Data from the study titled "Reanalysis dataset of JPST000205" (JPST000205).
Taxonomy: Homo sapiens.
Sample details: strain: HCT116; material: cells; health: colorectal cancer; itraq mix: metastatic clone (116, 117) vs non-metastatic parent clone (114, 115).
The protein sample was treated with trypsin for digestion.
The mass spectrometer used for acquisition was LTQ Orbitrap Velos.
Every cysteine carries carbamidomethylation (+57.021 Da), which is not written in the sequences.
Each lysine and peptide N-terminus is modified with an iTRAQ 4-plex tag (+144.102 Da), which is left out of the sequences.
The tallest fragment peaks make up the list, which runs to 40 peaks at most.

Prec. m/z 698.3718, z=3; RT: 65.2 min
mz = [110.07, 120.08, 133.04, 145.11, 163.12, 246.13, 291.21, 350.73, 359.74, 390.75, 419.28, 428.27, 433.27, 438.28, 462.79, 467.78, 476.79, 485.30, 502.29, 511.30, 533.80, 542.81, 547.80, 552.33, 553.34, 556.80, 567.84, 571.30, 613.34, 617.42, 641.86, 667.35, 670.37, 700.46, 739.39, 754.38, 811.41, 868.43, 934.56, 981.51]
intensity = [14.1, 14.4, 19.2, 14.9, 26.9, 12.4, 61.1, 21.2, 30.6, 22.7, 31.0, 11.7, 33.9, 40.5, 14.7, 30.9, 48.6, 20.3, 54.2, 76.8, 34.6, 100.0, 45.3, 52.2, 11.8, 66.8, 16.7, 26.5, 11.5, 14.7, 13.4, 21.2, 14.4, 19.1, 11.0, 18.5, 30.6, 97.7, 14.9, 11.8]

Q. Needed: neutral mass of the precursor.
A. With 1.00728 as the proton mass, (m/z − 1.00728) × 3 = 2092.094 Da.

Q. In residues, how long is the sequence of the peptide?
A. Its length is 15 residues.

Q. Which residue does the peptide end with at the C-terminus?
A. Lysine, symbol K.

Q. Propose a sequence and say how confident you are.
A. SKLTFSCLGGSDNFK
How sure: high, 99%

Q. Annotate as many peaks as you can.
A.
- y1, 291.21
- y2, 438.28
- y3, 552.33
- y4, 667.35
- y5, 754.38
- y6, 811.41
- y7, 868.43
- y8, 981.51
- b3, 617.42
- b4++, 359.74
- b5++, 433.27
- b6++, 476.79
- b7++, 556.80
- b8++, 613.34
- b9++, 641.86
- b10++, 670.37
- b4-H2O, 700.46
- b4-H2O++, 350.73
- b6-H2O, 934.56
- b6-H2O++, 467.78
- b7-H2O++, 547.80
- imm(F), 120.08
- imm(C(cam)), 133.04
- intact tag, 145.11